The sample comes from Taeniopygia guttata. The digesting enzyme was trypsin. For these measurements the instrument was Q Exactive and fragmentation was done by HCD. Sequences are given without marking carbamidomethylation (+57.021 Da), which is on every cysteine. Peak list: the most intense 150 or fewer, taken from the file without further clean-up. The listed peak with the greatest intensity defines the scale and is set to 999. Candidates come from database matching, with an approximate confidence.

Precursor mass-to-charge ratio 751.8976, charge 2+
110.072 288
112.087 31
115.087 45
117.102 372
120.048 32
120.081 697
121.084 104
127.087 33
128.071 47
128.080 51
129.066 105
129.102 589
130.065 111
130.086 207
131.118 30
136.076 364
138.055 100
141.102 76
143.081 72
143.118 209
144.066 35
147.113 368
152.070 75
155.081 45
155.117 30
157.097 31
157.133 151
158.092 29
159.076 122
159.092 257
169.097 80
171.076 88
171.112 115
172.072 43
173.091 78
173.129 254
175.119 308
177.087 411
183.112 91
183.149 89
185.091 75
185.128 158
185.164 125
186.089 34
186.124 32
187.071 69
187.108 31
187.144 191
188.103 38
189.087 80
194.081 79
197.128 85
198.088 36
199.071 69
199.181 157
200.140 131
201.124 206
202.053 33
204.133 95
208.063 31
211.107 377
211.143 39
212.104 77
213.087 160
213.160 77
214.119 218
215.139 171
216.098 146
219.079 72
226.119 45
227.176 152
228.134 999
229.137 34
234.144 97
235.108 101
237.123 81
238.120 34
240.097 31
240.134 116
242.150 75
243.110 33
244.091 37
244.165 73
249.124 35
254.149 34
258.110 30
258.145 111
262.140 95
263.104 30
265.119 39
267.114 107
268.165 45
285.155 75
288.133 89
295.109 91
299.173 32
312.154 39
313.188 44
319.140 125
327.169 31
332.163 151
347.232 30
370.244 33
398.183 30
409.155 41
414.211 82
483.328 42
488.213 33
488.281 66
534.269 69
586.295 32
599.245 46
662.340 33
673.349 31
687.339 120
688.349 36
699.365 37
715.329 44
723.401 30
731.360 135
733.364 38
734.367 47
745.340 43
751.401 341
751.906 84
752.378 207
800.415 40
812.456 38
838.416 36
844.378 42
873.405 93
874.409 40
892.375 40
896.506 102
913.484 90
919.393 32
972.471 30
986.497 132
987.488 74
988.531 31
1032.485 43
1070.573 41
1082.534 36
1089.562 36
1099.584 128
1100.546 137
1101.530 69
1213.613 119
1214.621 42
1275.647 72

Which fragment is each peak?
159.08 y2-H2O; 159.09 W immonium; 177.09 y2; 200.14 a2; 211.11 b2-NH3; 228.13 b2; 229.14 b2 isotope; 370.24 int KQL; 414.21 b3; 483.33 int KQLI; 488.21 int WTAE; 586.30 b5; 687.34 a6; 715.33 b6; 844.38 b7; 972.47 b8; 988.53 y9; 1082.53 b9-H2O; 1089.56 y10; 1100.55 b9; 1213.61 b10; 1214.62 b10 isotope; 1275.65 y11

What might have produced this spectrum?
VQWTAEEKQLITG (99%)

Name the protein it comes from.
Hemoglobin subunit beta (LOC100222646, A0A674HT86), residues 161 to 173 (not unique: other genes encoding it, 2).

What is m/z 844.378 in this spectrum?
The ion observed at m/z 844.378 is b7. It represents the first 7 residues (VQWTAEE), charge 1+.